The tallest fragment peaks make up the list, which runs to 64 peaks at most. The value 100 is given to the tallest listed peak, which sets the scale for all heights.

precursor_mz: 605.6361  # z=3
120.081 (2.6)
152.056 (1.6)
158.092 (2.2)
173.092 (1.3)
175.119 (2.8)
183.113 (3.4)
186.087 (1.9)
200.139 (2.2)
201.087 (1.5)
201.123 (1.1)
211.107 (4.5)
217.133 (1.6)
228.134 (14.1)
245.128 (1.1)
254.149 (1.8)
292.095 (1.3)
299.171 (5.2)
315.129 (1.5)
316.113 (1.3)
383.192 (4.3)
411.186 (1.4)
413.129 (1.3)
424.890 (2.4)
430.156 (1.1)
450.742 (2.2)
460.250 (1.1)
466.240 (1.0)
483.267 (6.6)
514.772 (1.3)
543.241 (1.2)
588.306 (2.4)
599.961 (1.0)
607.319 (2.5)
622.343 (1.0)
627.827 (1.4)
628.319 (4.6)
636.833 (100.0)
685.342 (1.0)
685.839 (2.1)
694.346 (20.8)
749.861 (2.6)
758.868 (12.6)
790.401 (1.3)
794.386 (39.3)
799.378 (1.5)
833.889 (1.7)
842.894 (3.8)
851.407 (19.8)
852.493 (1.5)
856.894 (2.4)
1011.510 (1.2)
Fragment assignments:
ion	m/z
y1	175.119
y5	483.267
y8²⁺	450.742
y9²⁺	514.772
y10²⁺	588.306
y11²⁺	636.833
y12²⁺	694.346
y13²⁺	758.868
y14²⁺	794.386
y15²⁺	851.407
b2	228.134
b3	299.171
b5	543.241
y1-NH3	158.092
y5-NH3	466.240
y6-NH3	622.343
y9-NH3	1011.510
y11-NH3²⁺	628.319
y12-H2O²⁺	685.342
y12-NH3²⁺	685.839
y13-H2O²⁺	749.861
y15-NH3²⁺	842.894
b2-NH3	211.107
b4-NH3	411.186
a2	200.139
prec-NH3³⁺	599.961
int. AE-CO	173.092
int. NA	186.087
int. AE	201.087
int. PF-CO	217.133
int. PF	245.128
int. NAE	315.129
int. AED	316.113
int. NAED	430.156
int. PFQNFR	790.401
immonium F	120.081
Call: INAEDPFQNFRPGPGR
Match confidence: secure, 99%
Could also be: none
Formula: C80H119N25O24; Precursor error: +0.3 ppm; Cleavages seen: 10 of 15; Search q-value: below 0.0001; Protein's organism: Chlamydomonas reinhardtii; Measured neutral mass: 1813.886 Da

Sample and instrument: In terms of species, the sample is from Chlamydomonas reinhardtii. Recorded for this sample: material: soluble secretome of mating gametes; extract: SDS-PAGE gel slice, tryptic digest. The peptides come from proteins digested with trypsin. Tandem mass spectra were obtained on Orbitrap Fusion.